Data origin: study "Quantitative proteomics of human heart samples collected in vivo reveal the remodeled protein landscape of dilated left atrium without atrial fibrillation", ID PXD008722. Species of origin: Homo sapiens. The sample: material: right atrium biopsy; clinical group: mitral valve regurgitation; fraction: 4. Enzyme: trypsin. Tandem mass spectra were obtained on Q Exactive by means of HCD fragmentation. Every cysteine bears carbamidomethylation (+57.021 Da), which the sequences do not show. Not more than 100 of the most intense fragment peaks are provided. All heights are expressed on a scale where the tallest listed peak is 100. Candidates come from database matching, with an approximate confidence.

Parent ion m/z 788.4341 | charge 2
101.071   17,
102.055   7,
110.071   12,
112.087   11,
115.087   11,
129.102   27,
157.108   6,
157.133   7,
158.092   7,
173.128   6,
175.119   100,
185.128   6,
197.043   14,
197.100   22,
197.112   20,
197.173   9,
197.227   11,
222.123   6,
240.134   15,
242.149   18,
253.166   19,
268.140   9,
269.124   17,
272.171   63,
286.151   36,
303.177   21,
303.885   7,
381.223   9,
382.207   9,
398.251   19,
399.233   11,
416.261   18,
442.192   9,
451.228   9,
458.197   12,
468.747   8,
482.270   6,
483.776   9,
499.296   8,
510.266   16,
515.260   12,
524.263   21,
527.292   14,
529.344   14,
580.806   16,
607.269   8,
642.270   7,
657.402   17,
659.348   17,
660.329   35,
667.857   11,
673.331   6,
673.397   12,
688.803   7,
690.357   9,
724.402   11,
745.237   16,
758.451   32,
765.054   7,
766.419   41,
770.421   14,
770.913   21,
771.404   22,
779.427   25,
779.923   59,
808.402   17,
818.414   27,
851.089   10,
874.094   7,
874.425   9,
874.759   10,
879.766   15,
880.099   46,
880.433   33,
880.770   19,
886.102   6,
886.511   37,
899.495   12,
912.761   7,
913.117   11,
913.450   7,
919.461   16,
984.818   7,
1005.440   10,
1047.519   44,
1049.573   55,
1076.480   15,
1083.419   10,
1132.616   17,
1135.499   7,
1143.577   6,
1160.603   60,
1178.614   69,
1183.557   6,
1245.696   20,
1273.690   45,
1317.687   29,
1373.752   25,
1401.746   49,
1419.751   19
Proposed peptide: GAIREYQTQLIQR
Est. probability: 99%
Could also be: -
Mods: none
Formula: C68H114N22O21
Theoretical neutral mass: 1574.8529 Da
Bonds covered: 11 of 12
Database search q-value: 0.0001
Species: Homo sapiens
Measured neutral mass: 1574.854 Da
Residues whose order the peaks leave open: G1-A2
Fragment annotation:
- 101.071: a2
- 102.055: immonium E
- 112.087: immonium R-17
- 157.108: y1-18
- 157.133: internal AI-28
- 158.092: y1-17
- 175.119: y1
- 185.128: internal AI
- 242.149: b3
- 286.151: y2-17
- 303.177: y2
- 381.223: b4-17
- 398.251: b4
- 399.233: y3-17
- 416.261: y3
- 451.228: b8-18^2
- 499.296: a5
- 510.266: b5-17
- 515.260: b9-18^2
- 524.263: b9^2
- 527.292: b5
- 529.344: y4
- 580.806: b10^2
- 657.402: y5
- 659.348: y10-17^2
- 667.857: y10^2
- 673.331: b6-17
- 690.357: b6
- 724.402: y11^2
- 758.451: y6
- 779.427: precursor-18^2
- 779.923: precursor-17^2
- 818.414: b7
- 886.511: y7
- 919.461: b8
- 1047.519: b9
- 1049.573: y8
- 1132.616: a10
- 1143.577: b10-17
- 1160.603: b10
- 1178.614: y9
- 1245.696: a11
- 1273.690: b11
- 1317.687: y10-17
- 1373.752: a12
- 1401.746: b12